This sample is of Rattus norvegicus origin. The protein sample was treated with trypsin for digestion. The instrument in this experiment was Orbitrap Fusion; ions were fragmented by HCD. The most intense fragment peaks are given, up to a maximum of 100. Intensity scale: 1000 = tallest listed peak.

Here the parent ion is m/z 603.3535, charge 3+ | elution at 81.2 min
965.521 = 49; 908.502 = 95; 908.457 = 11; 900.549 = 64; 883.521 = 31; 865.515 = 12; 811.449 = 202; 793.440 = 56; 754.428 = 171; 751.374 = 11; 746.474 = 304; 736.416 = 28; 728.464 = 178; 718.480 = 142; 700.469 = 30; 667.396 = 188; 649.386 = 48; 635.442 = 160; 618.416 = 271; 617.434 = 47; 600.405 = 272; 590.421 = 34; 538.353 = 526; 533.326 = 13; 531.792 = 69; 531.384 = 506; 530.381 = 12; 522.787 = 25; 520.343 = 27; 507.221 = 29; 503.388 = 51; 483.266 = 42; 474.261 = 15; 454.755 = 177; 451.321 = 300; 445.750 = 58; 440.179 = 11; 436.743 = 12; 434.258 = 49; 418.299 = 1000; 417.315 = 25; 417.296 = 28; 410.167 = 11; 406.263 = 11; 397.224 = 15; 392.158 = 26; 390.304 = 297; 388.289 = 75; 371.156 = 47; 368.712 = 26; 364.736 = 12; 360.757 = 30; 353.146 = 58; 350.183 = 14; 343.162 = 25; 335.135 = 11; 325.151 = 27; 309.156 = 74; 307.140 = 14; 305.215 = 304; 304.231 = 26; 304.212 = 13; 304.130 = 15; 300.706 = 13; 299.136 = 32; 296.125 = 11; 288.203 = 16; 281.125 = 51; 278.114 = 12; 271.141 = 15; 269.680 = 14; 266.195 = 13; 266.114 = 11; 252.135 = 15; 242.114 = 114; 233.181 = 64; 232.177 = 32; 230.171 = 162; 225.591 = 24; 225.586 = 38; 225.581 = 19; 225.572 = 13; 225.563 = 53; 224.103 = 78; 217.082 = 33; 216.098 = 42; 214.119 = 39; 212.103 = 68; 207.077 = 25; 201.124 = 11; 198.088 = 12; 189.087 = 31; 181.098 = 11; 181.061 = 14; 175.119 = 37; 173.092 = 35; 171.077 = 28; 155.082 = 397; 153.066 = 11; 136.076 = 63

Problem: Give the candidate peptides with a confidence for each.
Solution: [TMTpro]-IISQPGPGSESK[TMTpro]
ID confidence: very high
Alternative assignments: nothing close

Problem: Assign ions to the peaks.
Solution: 155.08 PG internal | 189.09 SE-CO internal | 198.09 SQ-H2O internal | 201.12 IS internal | 212.10 GPG internal | 216.10 SQ internal | 217.08 SE internal | 224.10 PGS-H2O internal | 242.11 PGS internal | 252.14 PGP internal | 269.68 y2(2+) | 299.14 GPGS internal | 305.22 intact tag | 309.16 PGPG internal | 368.71 y4-H2O(2+) | 371.16 PGSE internal | 390.30 a1 | 397.22 y5-H2O(2+) | 418.30 b1 | 445.75 y6-H2O(2+) | 451.32 y1 | 454.76 y6(2+) | 474.26 y7-H2O(2+) | 483.27 y7(2+) | 503.39 a2 | 520.34 y2-H2O | 522.79 y8-H2O(2+) | 531.38 b2 | 531.79 y8(2+) | 538.35 y2 | 590.42 a3 | 600.41 b3-H2O | 618.42 b3 | 649.39 y3-H2O | 667.40 y3 | 718.48 a4 | 728.46 b4-H2O | 736.42 y4-H2O | 746.47 b4 | 754.43 y4 | 793.44 y5-H2O | 811.45 y5 | 883.52 b6-NH3 | 900.55 b6 | 908.50 y6 | 965.52 y7

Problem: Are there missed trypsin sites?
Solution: None present.

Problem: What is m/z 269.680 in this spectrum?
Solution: The peak at m/z 269.680 comes from y2(2+), that is, the last 2 residues (SK), charge 2+.

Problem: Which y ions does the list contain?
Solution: y1, y2, y3, y4, y5, y6, y7 and y8.

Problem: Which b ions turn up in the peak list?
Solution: b1, b2, b3, b4 and b6.